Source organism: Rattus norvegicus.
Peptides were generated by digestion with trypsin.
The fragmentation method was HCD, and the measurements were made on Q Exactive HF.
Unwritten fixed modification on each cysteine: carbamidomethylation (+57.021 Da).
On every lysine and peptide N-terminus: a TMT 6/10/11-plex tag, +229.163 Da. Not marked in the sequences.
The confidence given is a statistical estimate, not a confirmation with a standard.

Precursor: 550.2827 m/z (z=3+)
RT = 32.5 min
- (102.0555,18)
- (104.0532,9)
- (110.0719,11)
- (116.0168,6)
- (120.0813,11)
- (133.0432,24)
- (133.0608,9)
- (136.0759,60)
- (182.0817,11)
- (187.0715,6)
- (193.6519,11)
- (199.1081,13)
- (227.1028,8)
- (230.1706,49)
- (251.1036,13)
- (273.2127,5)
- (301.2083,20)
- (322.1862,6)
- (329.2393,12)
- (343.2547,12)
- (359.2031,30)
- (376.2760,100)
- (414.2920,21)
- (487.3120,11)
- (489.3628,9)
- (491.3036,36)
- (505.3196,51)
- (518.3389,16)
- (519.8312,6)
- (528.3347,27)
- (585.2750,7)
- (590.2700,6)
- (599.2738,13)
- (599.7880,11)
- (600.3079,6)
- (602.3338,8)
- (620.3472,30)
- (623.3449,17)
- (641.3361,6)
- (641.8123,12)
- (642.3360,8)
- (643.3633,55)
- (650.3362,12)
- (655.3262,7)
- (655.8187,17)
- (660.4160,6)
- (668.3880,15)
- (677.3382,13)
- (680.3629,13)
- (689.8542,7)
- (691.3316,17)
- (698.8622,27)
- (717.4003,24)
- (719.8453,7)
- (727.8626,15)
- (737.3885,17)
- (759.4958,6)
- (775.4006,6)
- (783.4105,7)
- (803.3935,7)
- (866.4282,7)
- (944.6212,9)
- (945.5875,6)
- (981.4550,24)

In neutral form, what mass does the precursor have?
1647.826 Da [(m/z − 1.00728) × 3].

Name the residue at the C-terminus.
That is lysine (K).

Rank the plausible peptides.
{"VYMGGEDYEK": "very strong"}

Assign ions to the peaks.
102.0555: E immonium, 104.0532: M immonium, 136.0759: Y immonium, 230.1706: cleaved tag, 329.2393: b1, 376.2760: y1, 487.3120: y2-H2O, 505.3196: y2, 623.3449: b3, 668.3880: y3, 680.3629: b4, 737.3885: b5, 783.4105: y4, 866.4282: b6, 981.4550: b7

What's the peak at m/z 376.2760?
m/z 376.2760 is labelled y1, which refers to the last residue (K), charge 1+.

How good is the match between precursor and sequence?
Error in ppm: +2.6 (calculated m/z 550.2813).

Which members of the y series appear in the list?
y1, y2, y3 and y4.

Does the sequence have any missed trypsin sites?
No, none.